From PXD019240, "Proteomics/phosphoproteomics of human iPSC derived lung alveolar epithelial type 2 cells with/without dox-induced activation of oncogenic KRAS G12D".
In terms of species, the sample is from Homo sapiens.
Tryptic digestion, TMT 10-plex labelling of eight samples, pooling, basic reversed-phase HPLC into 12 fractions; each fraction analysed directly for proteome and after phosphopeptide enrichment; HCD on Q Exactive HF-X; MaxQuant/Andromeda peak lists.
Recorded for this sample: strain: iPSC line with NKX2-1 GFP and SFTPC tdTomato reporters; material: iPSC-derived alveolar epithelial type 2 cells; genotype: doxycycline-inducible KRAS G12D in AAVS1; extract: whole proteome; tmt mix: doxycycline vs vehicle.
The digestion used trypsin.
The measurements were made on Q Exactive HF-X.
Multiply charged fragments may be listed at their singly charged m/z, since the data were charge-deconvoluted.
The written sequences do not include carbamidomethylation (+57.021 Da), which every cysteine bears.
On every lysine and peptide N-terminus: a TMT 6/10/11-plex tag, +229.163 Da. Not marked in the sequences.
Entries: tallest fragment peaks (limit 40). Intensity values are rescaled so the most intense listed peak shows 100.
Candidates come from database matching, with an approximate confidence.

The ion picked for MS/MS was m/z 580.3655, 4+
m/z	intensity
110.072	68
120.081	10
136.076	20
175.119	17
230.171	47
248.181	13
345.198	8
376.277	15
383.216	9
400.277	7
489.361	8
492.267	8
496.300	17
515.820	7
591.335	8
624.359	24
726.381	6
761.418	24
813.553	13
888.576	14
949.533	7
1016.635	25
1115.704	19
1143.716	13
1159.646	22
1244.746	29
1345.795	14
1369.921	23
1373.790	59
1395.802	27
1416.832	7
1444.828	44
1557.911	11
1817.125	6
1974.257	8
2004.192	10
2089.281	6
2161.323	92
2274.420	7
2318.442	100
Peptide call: DFVTTRPALKELLK 0.90
Theoretical neutral mass: 2317.4342 Da
Bonds covered: 6 of 13
Protein match: LINE-1 retrotransposable element ORF1 protein (L1RE1, Q9UN81)
Species: Homo sapiens
Precursor neutral mass: 2317.433 Da
Residues the ladder does not order: T4-R6, P7-L12
Marked peaks:
y1: 376.28
y2: 489.36
y8: 1369.92
y13: 1974.26
b1: 345.20
b2: 492.27
b3: 591.34
b6: 949.53
precursor: 2318.44
immonium F: 120.08
whole tag: 230.17